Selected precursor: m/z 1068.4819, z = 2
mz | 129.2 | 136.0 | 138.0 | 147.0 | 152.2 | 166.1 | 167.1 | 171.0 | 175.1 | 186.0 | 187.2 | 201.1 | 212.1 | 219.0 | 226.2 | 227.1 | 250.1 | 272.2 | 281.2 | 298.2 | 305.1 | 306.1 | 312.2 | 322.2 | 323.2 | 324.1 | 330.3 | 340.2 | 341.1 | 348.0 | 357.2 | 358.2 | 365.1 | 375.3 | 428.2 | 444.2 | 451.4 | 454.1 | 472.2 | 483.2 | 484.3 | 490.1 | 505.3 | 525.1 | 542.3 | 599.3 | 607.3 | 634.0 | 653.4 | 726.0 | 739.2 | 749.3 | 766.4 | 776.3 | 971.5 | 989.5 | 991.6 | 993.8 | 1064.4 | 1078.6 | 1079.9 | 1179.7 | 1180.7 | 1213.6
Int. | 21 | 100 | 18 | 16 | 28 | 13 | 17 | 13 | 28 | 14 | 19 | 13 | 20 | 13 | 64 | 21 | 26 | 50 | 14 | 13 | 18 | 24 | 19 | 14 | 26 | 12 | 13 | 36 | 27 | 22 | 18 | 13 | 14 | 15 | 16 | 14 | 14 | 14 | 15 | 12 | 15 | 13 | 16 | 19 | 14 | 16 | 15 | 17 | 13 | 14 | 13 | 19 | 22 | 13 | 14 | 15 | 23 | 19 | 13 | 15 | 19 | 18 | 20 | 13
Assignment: NPQMPQYTSPQPGSALS(ph)PR
How sure: 90%
Competing matches: NPQMPQYTSPQPGS(ph)ALSPR (confidence 5%)
Error: -0.7 ppm; Bonds covered: 4 of 18; From protein: AT-rich interactive domain-containing protein 1A (Arid1a, A2BH40); Species: Mus musculus
Assigned peaks, taking the likeliest candidate: 136.0 [imm(Y)] | 175.1 [y1+] | 212.1 [b2+] | 272.2 [y2+] | 312.2 [a3+] | 322.2 [b3-H2O+] | 323.2 [b3-NH3+] | 340.2 [b3+] | 454.1 [b4-NH3+ or y4-H3PO4+] | 749.3 [y7-H2O+] | 766.4 [y8-H3PO4+] | 991.6 [y10-H3PO4+] | 1078.6 [y11-H3PO4+] | 1179.7 [y12-H3PO4+]

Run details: Source species: Mus musculus. Note that the instrument was Orbitrap Fusion Lumos. MS2 resolution: low (0.5 m/z tolerance).